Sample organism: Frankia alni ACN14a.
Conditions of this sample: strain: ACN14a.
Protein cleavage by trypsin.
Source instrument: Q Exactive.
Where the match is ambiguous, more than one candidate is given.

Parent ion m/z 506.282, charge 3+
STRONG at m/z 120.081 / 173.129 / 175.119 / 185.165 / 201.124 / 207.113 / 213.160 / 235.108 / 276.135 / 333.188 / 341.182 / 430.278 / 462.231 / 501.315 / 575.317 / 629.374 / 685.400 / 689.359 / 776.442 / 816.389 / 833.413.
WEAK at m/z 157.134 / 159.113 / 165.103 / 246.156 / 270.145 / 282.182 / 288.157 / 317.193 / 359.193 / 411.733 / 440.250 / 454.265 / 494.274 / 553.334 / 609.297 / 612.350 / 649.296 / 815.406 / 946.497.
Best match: VLSVTAIGSNLESAR
Confidence: firm, 99%
Mods: none; Formula: C64H113N19O23; Monoisotopic mass: 1515.8257 Da; Matched intensity: 39%; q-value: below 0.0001; From protein: Phosphoribosylamine--glycine ligase (purD, Q0RBA0); Position in protein: 371-385; Organism: Frankia alni; Residues whose order the peaks leave open: V1-L2, S3-A6, G8-S9
Fragment matches: 175.12 (y1); 246.16 (y2); 333.19 (y3); 462.23 (y4); 575.32 (y5); 689.36 (y6); 833.41 (y8); 946.50 (y9); 213.16 (b2); 815.41 (y8-H2O); 816.39 (y8-NH3); 282.18 (b3-H2O); 553.33 (b6-H2O); 185.17 (a2); 270.15 (int. SVT-H2O); 288.16 (int. SVT); 359.19 (int. SVTA)